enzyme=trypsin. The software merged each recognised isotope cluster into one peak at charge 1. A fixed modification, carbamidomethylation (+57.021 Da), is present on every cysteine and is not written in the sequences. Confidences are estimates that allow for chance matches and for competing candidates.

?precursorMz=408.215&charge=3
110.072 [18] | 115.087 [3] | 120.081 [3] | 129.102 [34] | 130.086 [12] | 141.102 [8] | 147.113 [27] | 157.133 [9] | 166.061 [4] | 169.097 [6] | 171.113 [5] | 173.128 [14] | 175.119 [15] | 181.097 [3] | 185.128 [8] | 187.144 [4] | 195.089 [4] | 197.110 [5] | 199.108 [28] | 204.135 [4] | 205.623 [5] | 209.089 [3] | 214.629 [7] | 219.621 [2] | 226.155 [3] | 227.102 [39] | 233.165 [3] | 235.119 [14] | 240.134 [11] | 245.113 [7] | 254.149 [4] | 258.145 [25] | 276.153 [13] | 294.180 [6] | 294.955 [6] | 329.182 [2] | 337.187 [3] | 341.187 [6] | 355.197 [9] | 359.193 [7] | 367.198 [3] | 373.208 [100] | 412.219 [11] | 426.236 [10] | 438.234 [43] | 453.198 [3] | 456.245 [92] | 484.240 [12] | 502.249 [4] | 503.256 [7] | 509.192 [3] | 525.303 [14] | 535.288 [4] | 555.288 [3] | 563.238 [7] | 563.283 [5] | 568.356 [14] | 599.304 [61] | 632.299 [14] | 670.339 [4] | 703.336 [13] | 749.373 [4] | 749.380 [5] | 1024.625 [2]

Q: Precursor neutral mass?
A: A neutral mass of 1221.623 Da follows from (m/z − 1.00728) × 3.

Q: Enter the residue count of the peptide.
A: Number of residues: 11.

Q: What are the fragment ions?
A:
147.113	y(1)+ +K
276.153	y(2)+ +E
373.208	y(3)+ +P
502.249	y(4)+ +E
599.304	y(5)+ +P
670.339	y(6)+ +A
258.145	b(2)+ +KE
355.197	b(3)+ +P
456.245	b(4)+ +T
129.102	y(1)-H2O+
130.086	y(1)-NH3+
484.240	y(4)-H2O+
749.380	y(7)-H2O+
240.134	b(2)-H2O+
337.187	b(3)-H2O+
169.097	b(3)-H2O++
438.234	b(4)-H2O+
219.621	b(4)-H2O++
535.288	b(5)-H2O+
171.113	int(PT-CO)
181.097	int(PT-H2O)
199.108	int(PT)
227.102	int(EP)
367.198	int(PTPA)
453.198	int(PEPE)

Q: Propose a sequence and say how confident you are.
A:
- KEPTPAPEPEK (confident, 99%)

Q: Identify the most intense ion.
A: The ion at m/z 373.208 is y(3)+, corresponding to the last 3 residues (PEK), charge 1+.

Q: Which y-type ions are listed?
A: y1, y2, y3, y4, y5 and y6.

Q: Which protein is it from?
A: Eukaryotic translation initiation factor 5B (LOC118263321, A0A9R0CW19, Spodoptera frugiperda), residues 186 to 196 (shared; other genes: 1).

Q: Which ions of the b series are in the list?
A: b2, b3 and b4.